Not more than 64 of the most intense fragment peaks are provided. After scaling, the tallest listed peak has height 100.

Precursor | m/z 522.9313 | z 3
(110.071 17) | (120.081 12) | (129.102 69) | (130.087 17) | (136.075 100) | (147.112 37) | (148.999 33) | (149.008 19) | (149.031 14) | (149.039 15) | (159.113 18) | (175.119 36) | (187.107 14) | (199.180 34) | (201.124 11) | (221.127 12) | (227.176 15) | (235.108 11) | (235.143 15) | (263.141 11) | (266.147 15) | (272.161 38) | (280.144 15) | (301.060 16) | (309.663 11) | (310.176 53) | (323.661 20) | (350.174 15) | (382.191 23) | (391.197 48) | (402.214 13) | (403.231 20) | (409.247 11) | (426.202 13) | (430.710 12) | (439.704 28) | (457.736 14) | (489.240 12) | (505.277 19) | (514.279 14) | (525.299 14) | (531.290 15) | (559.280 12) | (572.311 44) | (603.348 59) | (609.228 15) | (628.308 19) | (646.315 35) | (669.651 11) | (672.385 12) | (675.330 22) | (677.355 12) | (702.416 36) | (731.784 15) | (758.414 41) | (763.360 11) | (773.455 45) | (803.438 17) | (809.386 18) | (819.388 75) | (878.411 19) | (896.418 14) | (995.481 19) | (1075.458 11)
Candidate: SRK(+58.01)ESYSVYVYK
Conf.: more likely than not
Also possible: none found
Precursor neutral mass: 1565.772 Da
Annotated peaks: 136.075: Imm-Y, 129.102: y1-H2O, 310.176: y2, 572.311: y4, 758.414: y6, 147.112: y1, 646.315: b5, 439.704: b7-H2O^2, 323.661: b5^2, 628.308: b5-H2O, 878.411: b7-H2O, 995.481: b8, 809.386: b6, 130.087: y1-NH3, 280.144: b4^2, 350.174: YSV internal, 531.290: a4, 896.418: b7, 426.202: YVY internal, 489.240: b8-H2O^2, 559.280: b4, 409.247: y3

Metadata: The sample was sourced from Homo sapiens. The sample: material: immortalized podocytes, streptavidin pulldown. Enzymatic digestion was performed using trypsin. Tandem mass spectra were obtained on Orbitrap Fusion.